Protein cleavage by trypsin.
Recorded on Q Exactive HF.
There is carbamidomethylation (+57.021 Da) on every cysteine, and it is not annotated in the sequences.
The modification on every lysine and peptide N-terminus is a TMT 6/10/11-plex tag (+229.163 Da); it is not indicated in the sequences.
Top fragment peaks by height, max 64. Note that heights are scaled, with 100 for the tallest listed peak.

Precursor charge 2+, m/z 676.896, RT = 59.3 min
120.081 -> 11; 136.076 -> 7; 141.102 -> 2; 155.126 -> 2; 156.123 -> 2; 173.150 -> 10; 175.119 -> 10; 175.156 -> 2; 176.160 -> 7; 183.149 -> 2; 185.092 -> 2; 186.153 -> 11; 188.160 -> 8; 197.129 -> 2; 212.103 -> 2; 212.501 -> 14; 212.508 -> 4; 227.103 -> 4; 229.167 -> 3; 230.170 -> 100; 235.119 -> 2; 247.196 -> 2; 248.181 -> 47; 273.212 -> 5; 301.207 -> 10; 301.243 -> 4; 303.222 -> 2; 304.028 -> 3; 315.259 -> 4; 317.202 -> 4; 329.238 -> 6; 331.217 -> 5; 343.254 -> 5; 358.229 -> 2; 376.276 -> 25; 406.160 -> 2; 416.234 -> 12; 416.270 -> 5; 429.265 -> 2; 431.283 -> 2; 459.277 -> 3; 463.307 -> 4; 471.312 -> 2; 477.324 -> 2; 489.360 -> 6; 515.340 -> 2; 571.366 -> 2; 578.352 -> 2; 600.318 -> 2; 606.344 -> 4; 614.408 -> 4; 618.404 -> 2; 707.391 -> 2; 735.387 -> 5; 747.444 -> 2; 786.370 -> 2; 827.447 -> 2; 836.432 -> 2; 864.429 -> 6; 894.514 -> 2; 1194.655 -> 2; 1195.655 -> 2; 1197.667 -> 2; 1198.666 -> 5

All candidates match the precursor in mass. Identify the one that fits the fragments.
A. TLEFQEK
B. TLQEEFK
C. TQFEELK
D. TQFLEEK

Option C: TQFEELK.

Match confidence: high
Fragment assignments:
m/z 376.276: y1
m/z 489.360: y2
m/z 618.404: y3
m/z 747.444: y4
m/z 894.514: y5
m/z 331.217: b1
m/z 459.277: b2
m/z 606.344: b3
m/z 735.387: b4
m/z 864.429: b5
m/z 303.222: a1
m/z 431.283: a2
m/z 578.352: a3
m/z 707.391: a4
m/z 836.432: a5
m/z 120.081: immonium F
m/z 230.170: whole tag